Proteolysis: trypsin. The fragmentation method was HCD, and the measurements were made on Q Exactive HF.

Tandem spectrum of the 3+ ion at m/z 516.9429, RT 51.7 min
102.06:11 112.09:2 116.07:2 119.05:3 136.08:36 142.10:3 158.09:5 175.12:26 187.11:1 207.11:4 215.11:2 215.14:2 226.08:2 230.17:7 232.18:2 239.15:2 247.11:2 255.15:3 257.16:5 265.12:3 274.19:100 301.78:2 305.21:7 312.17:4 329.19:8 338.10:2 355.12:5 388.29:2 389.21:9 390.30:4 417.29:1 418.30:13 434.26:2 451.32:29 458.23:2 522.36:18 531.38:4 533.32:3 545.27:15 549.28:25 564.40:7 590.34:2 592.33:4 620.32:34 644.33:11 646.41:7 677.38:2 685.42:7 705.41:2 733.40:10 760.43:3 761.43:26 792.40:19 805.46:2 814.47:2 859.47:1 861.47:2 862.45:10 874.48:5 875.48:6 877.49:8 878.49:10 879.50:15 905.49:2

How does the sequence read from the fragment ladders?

At charge 3+, a precursor m/z of 516.9429 gives a neutral mass of 1547.807 Da.

The y series goes from the C-terminus, and its starting value is water plus a proton (19.018):
y1 175.12: +156.10 = R
y3 329.19: +154.07 = a gap that could be G + P
y4 458.23: +129.04 = E
y5 545.27: +87.04 = S
y6 644.33: +99.06 = V
From the last y ion to the whole peptide (MH+): 904.48 = an unassigned stretch

With a proton (1.007) as the starting point, the b ladder from the N-terminus reads:
b1 418.30: +417.29 = L/I with the terminal +304.21
b2 533.32: +115.02 = D
b3 590.34: +57.02 = G
b4 677.38: +87.04 = S
b5 792.40: +115.02 = D
b6 905.49: +113.09 = L/I

Putting the steps together: [+304.2071]-LDGSDLVSE<154.07>R. This is not a full sequence. Read L as L or I.

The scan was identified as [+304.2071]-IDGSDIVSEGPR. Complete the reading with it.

GP accounts for the 154.07 gap (calc. 154.074).
The whole peptide comes to 1547.812 Da, against 1547.807 measured.

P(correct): 99%
Assigned peaks:
175.12	y1+
792.40	b5+
545.27	y5+
418.30	b1+
102.06	Imm-E
644.33	y6+
877.49	a6+
329.19	y3+
305.21	cleaved tag
158.09	y1-NH3+
390.30	a1+
312.17	y3-NH3+
533.32	b2+
255.15	y2-NH3+
905.49	b6+
458.23	y4+
112.09	Imm-R-NH3
590.34	b3+
677.38	b4+